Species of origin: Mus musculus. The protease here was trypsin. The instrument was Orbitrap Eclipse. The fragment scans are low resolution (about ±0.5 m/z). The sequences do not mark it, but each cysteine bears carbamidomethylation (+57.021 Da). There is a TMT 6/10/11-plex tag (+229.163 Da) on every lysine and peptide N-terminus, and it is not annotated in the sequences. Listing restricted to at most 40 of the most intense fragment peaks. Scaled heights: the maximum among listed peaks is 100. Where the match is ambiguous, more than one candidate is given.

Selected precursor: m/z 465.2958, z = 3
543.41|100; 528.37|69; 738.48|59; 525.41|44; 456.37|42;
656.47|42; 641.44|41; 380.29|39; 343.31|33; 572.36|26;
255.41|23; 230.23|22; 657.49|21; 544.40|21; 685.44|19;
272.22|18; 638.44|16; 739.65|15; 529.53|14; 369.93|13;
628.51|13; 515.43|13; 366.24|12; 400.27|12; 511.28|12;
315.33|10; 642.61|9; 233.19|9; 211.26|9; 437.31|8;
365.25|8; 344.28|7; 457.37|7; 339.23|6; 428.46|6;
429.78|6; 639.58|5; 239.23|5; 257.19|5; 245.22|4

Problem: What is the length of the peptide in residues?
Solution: It contains 10 residues.

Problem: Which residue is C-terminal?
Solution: Arginine (R).

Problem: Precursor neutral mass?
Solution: 1392.866 Da. Working: subtract the proton mass 1.00728 from the m/z, then multiply by 3.

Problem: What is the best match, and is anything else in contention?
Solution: {"LLSLPIQQPR": "very strong"}

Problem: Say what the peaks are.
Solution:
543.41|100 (b3); 528.37|69 (y4); 738.48|59 (y6); 525.41|44 (b3-H2O); 456.37|42 (b2);
656.47|42 (b4); 641.44|41 (y5); 380.29|39 (n/a); 343.31|33 (b1); 572.36|26 (n/a);
255.41|23 (n/a); 230.23|22 (n/a); 657.49|21 (b4+i); 544.40|21 (b3+i); 685.44|19 (n/a);
272.22|18 (y2); 638.44|16 (b4-H2O); 739.65|15 (y6+i); 529.53|14 (y4+i); 369.93|13 (y6²⁺);
628.51|13 (a4); 515.43|13 (a3); 366.24|12 (n/a); 400.27|12 (y3); 511.28|12 (y4-NH3);
315.33|10 (a1); 642.61|9 (y5+i); 233.19|9 (n/a); 211.26|9 (n/a); 437.31|8 (n/a);
365.25|8 (n/a); 344.28|7 (n/a); 457.37|7 (b2+i); 339.23|6 (n/a); 428.46|6 (a2);
429.78|6 (n/a); 639.58|5 (b4-H2O+i); 239.23|5 (n/a); 257.19|5 (n/a); 245.22|4 (n/a)